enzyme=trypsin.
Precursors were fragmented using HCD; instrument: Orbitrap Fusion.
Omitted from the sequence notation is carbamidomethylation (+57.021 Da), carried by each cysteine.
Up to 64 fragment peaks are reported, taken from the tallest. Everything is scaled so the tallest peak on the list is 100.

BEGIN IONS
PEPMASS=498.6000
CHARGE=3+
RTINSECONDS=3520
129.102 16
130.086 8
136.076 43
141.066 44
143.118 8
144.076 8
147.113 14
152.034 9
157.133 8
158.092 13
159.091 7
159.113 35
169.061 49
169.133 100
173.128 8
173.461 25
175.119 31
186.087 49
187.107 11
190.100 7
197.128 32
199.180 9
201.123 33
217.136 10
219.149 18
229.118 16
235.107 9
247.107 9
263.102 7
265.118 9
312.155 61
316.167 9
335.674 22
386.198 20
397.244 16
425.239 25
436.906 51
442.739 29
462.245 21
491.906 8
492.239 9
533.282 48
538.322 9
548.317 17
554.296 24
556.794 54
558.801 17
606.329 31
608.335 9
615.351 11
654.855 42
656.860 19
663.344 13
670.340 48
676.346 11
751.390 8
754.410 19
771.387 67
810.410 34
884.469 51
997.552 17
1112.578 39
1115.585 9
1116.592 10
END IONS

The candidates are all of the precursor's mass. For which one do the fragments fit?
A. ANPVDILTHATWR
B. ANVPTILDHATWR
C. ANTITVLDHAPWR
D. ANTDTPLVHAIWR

Option A. Matches (b and y ions) = 15 for A, 9 for B, 3 for C and 3 for D.

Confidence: 99%
Assignments: 169.133 = internal-PV-CO, 771.387 = y(6), 312.155 = internal-PVD, 556.794 = y(9)(2+), 884.469 = y(7), 436.906 = y(11)(3+), 186.087 = b(2), 169.061 = b(2)-NH3, 670.340 = y(5), 533.282 = y(4), 654.855 = y(11)(2+), 1112.578 = y(9), 201.123 = internal-DI-CO, 197.128 = internal-PV, 175.119 = y(1), 606.329 = y(10)(2+), 442.739 = y(7)(2+), 425.239 = internal-PVDI, 335.674 = y(5)(2+), 462.245 = y(3), 386.198 = y(6)(2+), 997.552 = y(8), 229.118 = internal-DI, 158.092 = a(2), 1116.592 = b(11)-H2O 13C, 538.322 = internal-PVDIL, 1115.585 = b(11)-H2O, 159.091 = immonium W